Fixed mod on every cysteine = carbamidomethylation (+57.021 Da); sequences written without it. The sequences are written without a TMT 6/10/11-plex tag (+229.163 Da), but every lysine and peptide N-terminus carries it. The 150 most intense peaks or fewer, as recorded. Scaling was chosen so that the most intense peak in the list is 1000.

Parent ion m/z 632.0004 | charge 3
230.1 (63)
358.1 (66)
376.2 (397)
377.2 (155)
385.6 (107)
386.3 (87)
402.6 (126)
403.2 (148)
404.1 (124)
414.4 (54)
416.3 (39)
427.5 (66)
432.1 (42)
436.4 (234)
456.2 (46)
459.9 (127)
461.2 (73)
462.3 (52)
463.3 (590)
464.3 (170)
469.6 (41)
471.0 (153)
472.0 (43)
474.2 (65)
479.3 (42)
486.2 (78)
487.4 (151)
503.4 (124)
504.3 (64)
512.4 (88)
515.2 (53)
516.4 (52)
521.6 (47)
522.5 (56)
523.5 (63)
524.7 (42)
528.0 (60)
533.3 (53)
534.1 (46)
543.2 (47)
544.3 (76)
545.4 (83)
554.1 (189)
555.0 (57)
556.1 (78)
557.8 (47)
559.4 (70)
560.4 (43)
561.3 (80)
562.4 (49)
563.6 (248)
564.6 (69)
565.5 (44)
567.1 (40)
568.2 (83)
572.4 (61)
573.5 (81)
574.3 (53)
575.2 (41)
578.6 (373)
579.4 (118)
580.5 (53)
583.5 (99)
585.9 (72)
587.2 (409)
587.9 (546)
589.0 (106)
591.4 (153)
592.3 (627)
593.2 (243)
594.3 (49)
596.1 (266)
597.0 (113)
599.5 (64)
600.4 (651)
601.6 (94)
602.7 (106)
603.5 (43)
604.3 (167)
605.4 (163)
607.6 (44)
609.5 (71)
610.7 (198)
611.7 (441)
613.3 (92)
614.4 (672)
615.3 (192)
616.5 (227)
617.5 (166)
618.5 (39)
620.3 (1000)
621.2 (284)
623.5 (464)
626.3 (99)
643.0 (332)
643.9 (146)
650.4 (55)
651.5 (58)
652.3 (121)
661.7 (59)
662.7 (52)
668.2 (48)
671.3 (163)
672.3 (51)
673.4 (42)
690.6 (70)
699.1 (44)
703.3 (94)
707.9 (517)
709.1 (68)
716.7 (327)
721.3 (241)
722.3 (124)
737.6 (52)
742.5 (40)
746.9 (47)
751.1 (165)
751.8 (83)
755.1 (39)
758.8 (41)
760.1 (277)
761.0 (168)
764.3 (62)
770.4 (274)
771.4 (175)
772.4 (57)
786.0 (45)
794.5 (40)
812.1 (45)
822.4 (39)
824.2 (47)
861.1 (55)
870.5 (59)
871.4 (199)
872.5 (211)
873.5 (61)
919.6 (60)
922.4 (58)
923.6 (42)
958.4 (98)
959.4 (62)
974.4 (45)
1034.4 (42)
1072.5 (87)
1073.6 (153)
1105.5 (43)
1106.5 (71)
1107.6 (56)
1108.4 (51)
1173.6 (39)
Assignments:
  376.2 y1
  436.4 b6^2+
  463.3 y2
  464.3 y2 isotope
  471.0 b7-H2O^2+
  486.2 b2
  512.4 y7^2+
  578.6 b9-H2O^2+
  587.2 b9^2+
  592.3 y3
  593.2 y3 isotope
  643.0 b10-H2O^2+
  652.3 b10^2+
  671.3 b4
  672.3 b4 isotope
  703.3 y4-H2O
  716.7 b11^2+
  721.3 y4
  722.3 y4 isotope
  751.1 b12-H2O^2+
  770.4 b5
  771.4 b5 isotope
  822.4 y5
  871.4 b6
  958.4 b7
  959.4 b7 isotope
  1072.5 b8
  1173.6 b9
Proposed sequence: QQGQVTSNTEESK
Match confidence: 0.99
PTMs: only the fixed ones
Chemical formula: C72[13C]8H134N20[15N]2O30
Matched intensity: 30%
Cleavages seen: 10 of 12
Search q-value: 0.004
Protein's organism: Mus musculus

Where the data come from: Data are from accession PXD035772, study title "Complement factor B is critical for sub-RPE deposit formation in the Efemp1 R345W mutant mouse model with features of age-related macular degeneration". The sample derives from Mus musculus. Cleaved with trypsin. Mass spectrometer: Orbitrap Fusion Lumos. Fragmentation method: CID. Fragment m/z values are accurate only to about 0.5.